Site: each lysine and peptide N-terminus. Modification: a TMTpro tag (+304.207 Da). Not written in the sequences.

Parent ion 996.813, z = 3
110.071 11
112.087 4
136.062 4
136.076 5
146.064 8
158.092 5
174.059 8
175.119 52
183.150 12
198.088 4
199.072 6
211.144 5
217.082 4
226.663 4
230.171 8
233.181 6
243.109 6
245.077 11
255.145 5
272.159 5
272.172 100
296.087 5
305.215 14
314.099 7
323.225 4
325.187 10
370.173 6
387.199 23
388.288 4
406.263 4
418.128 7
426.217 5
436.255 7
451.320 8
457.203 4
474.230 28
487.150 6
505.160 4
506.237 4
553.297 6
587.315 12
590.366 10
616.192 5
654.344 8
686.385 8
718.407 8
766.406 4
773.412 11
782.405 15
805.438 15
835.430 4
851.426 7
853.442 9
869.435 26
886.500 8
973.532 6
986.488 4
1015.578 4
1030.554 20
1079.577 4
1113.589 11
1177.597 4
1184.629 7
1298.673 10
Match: M(ox)TTQSPLNQSSMNAM(ox)GSLSVLSPDR - 0.75 or M(ox)TTQSPLNQSSM(ox)NAMGSLSVLSPDR - 0.25
The doubt is over which residue is modified.
Protein: Stalled ribosome sensor GCN1 (GCN1, Q92616) | Position in protein: 713-737 | Protein's organism: Homo sapiens | Precursor neutral mass: 2987.417 Da
Labelled peaks, assuming the first:
mz,ion
175.119,y1+
474.230,y4+
869.435,b5+
387.199,y3+
1030.554,y10+
782.405,b4+
805.438,b5-CH4SO+
305.215,cleaved tag
587.315,y5+
773.412,y7+
1113.589,y11-CH4SO+
1298.673,y13-CH4SO+
325.187,int. PLN
654.344,b3+
718.407,b4-CH4SO+
686.385,y6+
886.500,y8+
1184.629,y12-CH4SO+
851.426,b5-H2O+
370.173,y3-NH3+
553.297,b2+
973.532,y9+
158.092,y1-NH3+
112.087,imm(R-NH3)
1079.577,b7+
457.203,y4-NH3+
1015.578,b7-CH4SO+
1177.597,y11+

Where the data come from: Species of origin: Homo sapiens. Sample details: strain: LNCaP; material: nuclear lysate. Proteins were cut into peptides with trypsin. Setup: Orbitrap Exploris 480, HCD.